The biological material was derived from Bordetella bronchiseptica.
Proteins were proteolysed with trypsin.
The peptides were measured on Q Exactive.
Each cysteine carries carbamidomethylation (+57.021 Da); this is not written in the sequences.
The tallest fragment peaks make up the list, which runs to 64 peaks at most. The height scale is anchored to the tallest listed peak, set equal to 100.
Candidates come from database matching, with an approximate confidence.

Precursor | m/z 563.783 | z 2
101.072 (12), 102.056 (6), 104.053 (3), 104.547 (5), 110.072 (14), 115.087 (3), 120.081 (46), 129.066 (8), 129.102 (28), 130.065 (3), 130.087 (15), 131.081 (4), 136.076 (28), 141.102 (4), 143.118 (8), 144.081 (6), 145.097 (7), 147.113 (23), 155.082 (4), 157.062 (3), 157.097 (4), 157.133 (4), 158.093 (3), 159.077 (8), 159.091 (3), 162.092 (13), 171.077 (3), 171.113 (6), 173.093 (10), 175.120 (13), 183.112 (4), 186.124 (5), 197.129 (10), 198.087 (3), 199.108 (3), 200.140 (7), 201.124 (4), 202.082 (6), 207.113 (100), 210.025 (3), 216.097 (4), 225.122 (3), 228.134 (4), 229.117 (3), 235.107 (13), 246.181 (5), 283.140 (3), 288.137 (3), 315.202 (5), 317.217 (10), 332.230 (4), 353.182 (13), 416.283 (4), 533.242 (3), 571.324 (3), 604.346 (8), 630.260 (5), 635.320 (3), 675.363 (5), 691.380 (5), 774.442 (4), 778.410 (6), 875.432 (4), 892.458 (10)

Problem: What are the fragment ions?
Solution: 147.113 (y1 +K), 246.181 (y2 +V), 317.217 (y3 +A), 416.283 (y4 +V), 604.346 (y6 +GM), 691.380 (y7 +S), 778.410 (y8 +S), 892.458 (y9 +N), 235.107 (b2 +SF), 129.102 (y1-H2O), 130.087 (y1-NH3), 875.432 (y9-NH3), 207.113 (a2), 143.118 (int(VA-CO)), 171.113 (int(VA)), 202.082 (int(NS)), 288.137 (int(GMV)), 104.053 (Imm-M), 120.081 (Imm-F)

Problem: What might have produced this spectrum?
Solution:
- SFNSSGMVAVK (prob. 99%)

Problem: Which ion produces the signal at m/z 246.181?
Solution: For m/z 246.181, the assignment is y2: the last 2 residues (VK), charge 1+.